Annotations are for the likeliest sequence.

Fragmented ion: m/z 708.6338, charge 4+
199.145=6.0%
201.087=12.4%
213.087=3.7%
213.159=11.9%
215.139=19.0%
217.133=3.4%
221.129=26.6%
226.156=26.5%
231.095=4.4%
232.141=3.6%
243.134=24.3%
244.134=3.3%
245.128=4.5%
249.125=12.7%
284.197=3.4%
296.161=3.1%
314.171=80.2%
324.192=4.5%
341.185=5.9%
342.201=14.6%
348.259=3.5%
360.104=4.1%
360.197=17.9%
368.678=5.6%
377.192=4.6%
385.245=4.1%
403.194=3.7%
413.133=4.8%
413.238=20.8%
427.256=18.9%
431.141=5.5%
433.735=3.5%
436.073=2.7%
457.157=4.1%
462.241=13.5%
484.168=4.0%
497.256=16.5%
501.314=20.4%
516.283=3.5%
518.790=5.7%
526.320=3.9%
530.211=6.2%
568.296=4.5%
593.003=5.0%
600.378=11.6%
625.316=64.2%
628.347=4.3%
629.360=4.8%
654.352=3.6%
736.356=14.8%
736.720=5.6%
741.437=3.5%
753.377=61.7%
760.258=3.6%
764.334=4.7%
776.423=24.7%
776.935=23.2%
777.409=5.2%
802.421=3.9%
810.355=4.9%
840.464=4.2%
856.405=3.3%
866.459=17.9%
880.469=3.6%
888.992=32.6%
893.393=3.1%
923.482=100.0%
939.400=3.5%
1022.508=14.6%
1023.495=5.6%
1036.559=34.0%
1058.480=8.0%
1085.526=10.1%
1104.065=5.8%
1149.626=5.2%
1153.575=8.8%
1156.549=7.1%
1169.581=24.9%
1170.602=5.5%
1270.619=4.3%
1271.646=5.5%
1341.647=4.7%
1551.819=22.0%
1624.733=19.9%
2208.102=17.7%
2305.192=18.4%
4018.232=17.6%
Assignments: 232.14 y2, 360.20 y4, 497.26 y5, 568.30 y6, 625.32 y7, 753.38 y8, 377.19 y8++, 866.46 y9, 433.74 y9++, 923.48 y10, 462.24 y10++, 1036.56 y11, 518.79 y11++, 1149.63 y12, 654.35 y14++, 1551.82 y16, 776.42 y16++, 840.46 y17++, 888.99 y18++, 593.00 y18+++, 1104.07 y22++, 802.42 y24+++, 314.17 b3, 427.26 b4, 526.32 b5, 736.36 y8-NH3, 368.68 y8-NH3++, 880.47 y18-NH3++, 296.16 b3-H2O, 199.15 internal-VV, 201.09 internal-AE, 213.09 internal-DP, 213.16 internal-LV, 215.14 internal-EL-CO, 217.13 internal-PF-CO, 226.16 internal-PK, 243.13 internal-EL, 245.13 internal-PF, 284.20 internal-LLG, 324.19 internal-ELV-H2O, 342.20 internal-ELV, 360.10 internal-DED, 385.25 internal-SALL, 413.24 internal-AELV, 431.14 internal-ADED, 457.16 internal-DEDP, 516.28 internal-PFSAL, 628.35 internal-PKPFSA
Shortlist: {"LAELVVADEDPKPFSALLGLQGAHGAGR": "98%"}
Elemental formula: C126H203N35O39 | Calculated mass: 2830.4977 Da | Share of listed intensity explained: 69% | Cleavages seen: 18 of 27 | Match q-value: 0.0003 | Precursor neutral mass: 2830.506 Da

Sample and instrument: The sample was taken from Verticillium dahliae JR2. Conditions of this sample: strain: JR2; material: mycelium; medium: potato dextrose medium; time: 72 h growth; extract: GFP-Trap affinity pull-down. Protease for the digest: trypsin. MS instrument: Q Exactive HF. Where isotope peaks gave a fragment's charge, it was converted to its singly charged m/z.